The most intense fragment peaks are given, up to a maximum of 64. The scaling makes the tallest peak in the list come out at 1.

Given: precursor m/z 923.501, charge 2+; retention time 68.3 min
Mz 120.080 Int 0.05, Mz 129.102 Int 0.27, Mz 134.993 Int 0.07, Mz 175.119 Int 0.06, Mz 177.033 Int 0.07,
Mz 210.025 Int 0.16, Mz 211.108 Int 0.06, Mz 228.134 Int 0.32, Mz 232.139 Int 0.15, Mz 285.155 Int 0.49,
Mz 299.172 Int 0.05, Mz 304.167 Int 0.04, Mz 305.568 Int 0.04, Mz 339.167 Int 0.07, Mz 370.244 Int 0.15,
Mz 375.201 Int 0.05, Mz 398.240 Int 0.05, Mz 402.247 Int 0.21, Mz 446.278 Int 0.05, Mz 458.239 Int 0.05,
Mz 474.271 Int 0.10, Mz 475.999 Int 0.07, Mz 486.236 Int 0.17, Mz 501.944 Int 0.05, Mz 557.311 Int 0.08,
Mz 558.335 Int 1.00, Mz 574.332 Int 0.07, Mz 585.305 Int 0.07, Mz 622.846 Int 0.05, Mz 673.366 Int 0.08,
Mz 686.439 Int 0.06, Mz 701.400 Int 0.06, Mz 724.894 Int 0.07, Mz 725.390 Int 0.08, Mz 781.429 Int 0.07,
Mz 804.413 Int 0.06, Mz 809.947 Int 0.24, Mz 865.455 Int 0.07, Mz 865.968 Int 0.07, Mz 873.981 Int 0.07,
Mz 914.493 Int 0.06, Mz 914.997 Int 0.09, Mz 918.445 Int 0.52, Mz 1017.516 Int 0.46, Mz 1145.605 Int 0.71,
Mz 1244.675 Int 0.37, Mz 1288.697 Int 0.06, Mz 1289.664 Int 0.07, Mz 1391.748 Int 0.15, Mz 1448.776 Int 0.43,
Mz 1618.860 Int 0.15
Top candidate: VQGLGFVKVNMDGVGIGR
Chance of being right: 0.99
Could also be: none in contention
Elemental formula: C81H136N24O23S
Calculated mass: 1844.9931 Da
Matched intensity: 81%
Cleavages seen: 15 of 17
Labelled peaks:
Mz 120.080 Int 0.05 <immonium F>, Mz 129.102 Int 0.27 <unassigned>, Mz 134.993 Int 0.07 <unassigned>, Mz 175.119 Int 0.06 <y(1)>, Mz 177.033 Int 0.07 <unassigned>,
Mz 210.025 Int 0.16 <unassigned>, Mz 211.108 Int 0.06 <b(2)-NH3>, Mz 228.134 Int 0.32 <b(2)>, Mz 232.139 Int 0.15 <y(2)>, Mz 285.155 Int 0.49 <b(3)>,
Mz 299.172 Int 0.05 <QGL internal>, Mz 304.167 Int 0.04 <GFV internal>, Mz 305.568 Int 0.04 <unassigned>, Mz 339.167 Int 0.07 <unassigned>, Mz 370.244 Int 0.15 <a(4)>,
Mz 375.201 Int 0.05 <GLGF internal>, Mz 398.240 Int 0.05 <b(4)>, Mz 402.247 Int 0.21 <y(4)>, Mz 446.278 Int 0.05 <unassigned>, Mz 458.239 Int 0.05 <unassigned>,
Mz 474.271 Int 0.10 <unassigned>, Mz 475.999 Int 0.07 <unassigned>, Mz 486.236 Int 0.17 <unassigned>, Mz 501.944 Int 0.05 <unassigned>, Mz 557.311 Int 0.08 <unassigned>,
Mz 558.335 Int 1.00 <y(6)>, Mz 574.332 Int 0.07 <unassigned>, Mz 585.305 Int 0.07 <b(6)-NH3>, Mz 622.846 Int 0.05 <y(12)++>, Mz 673.366 Int 0.08 <y(7)>,
Mz 686.439 Int 0.06 <unassigned>, Mz 701.400 Int 0.06 <b(7)>, Mz 724.894 Int 0.07 <y(14)++>, Mz 725.390 Int 0.08 <y(14)++ isotope>, Mz 781.429 Int 0.07 <y(15)++>,
Mz 804.413 Int 0.06 <y(8)>, Mz 809.947 Int 0.24 <y(16)++>, Mz 865.455 Int 0.07 <y(17)-NH3++>, Mz 865.968 Int 0.07 <unassigned>, Mz 873.981 Int 0.07 <y(17)++>,
Mz 914.493 Int 0.06 <parent-H2O++>, Mz 914.997 Int 0.09 <parent-NH3++>, Mz 918.445 Int 0.52 <y(9)>, Mz 1017.516 Int 0.46 <y(10)>, Mz 1145.605 Int 0.71 <y(11)>,
Mz 1244.675 Int 0.37 <y(12)>, Mz 1288.697 Int 0.06 <b(12)>, Mz 1289.664 Int 0.07 <unassigned>, Mz 1391.748 Int 0.15 <y(13)>, Mz 1448.776 Int 0.43 <y(14)>,
Mz 1618.860 Int 0.15 <y(16)>

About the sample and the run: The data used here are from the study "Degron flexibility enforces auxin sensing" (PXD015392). Species sampled: Arabidopsis thaliana. The protease used was trypsin. The data come from Q Exactive Plus.